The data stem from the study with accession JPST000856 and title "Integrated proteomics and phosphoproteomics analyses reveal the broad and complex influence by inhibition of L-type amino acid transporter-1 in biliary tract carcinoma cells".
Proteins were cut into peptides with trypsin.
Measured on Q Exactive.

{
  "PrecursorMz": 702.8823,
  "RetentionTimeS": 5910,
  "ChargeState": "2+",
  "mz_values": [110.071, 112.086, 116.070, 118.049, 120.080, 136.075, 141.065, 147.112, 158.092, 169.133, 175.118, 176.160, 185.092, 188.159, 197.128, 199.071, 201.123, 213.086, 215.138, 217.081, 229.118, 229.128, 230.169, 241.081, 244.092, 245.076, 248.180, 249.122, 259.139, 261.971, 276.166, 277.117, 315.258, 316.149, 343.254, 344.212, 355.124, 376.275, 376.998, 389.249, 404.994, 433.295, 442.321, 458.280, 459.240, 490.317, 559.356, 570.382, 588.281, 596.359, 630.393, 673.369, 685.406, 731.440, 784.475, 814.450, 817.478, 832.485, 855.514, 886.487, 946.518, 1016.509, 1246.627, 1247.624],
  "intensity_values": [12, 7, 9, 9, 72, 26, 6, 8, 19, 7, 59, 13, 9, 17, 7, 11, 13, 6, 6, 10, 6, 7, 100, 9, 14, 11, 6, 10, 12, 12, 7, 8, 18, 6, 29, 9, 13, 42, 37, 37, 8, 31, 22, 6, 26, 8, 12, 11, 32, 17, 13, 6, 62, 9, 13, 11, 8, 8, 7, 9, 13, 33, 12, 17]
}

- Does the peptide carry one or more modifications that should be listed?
  Yes, the following: a TMT 6/10/11-plex tag on the N-terminus.

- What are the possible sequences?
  {"[TMT6plex]-NDELLSDLTR": "99%"}

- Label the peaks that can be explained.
  112.086 imm. R-NH3; 158.092 y_1-NH3; 175.118 y_1; 230.169 cleaved tag; 259.139 y_2-NH3; 276.166 y_2; 316.149 int LSD; 344.212 b_1; 389.249 y_3; 459.240 b_2; 588.281 b_3; 814.450 b_5; 817.478 y_7; 946.518 y_8; 1016.509 b_7

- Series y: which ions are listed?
  y1, y2, y3, y7 and y8.

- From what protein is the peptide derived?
  Pleckstrin homology-like domain family B member 2 (PHLDB2, Q86SQ0), residues 540 to 549.